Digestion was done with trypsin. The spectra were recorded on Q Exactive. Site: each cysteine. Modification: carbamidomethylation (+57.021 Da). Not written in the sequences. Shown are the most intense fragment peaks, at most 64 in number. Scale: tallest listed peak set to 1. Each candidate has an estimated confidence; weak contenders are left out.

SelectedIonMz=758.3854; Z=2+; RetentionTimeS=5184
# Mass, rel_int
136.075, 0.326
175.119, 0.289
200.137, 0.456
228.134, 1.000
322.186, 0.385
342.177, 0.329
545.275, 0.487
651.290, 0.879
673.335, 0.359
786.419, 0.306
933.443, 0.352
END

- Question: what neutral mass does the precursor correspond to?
  A neutral mass of 1514.756 Da follows from (m/z − 1.00728) × 2.

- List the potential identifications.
  NLNLQM[Oxidation]IQGQNAR
Probability correct: 99%

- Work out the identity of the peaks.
  y1 175.119, y5 545.275, y6 673.335, y7 786.419, y8 933.443, b2 228.134, b3 342.177, a2 200.137

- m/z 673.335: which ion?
  m/z 673.335 corresponds to y6, i.e. the last 6 residues (QGQNAR), charge 1+.

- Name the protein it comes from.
  Uncharacterized protein (THAPSDRAFT_3883, B8BW83, Thalassiosira pseudonana), residues 85 to 97.

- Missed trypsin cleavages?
  None.